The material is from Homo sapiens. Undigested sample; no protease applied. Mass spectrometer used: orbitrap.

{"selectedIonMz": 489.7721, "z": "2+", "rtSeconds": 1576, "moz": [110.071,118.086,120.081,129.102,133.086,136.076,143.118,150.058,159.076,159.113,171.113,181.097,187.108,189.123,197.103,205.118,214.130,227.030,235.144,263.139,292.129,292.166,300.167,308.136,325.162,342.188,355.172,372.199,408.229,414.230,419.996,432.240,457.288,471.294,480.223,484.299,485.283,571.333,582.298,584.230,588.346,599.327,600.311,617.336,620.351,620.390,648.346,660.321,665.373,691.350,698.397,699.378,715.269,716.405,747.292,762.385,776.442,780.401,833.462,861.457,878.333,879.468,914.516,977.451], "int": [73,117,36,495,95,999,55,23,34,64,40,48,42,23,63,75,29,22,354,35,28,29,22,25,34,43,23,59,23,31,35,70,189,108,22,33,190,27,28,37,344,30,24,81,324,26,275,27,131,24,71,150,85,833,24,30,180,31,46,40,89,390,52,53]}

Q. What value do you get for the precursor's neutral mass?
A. 977.530 Da, calculated as (m/z − 1.00728) × 2.

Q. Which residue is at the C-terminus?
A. Valine, i.e. V.

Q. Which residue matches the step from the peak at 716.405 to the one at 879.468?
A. gap=163.063; residue=tyrosine (Y); residue mass=163.063

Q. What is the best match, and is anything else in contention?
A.
#1 VYQGRVSAV	0.99

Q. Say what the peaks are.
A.
136.076 imm. Y
716.405 y7
879.468 y8
235.144 a2
588.346 y6
699.378 y7-NH3
118.086 y1
698.397 y7-H2O
159.113 int(VS-CO)
833.462 a8
342.188 int(QGR)
187.108 int(VS)
171.113 y2-H2O
861.457 b8
263.139 b2
159.076 int(SA)
214.130 int(GR)
292.129 int(YQ)
189.123 y2

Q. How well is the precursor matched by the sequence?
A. A theoretical m/z of 489.7720 puts the error at +0.2 ppm.

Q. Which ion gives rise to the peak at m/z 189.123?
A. At m/z 189.123 the ion is y2, which denotes the last 2 residues (AV), charge 1+.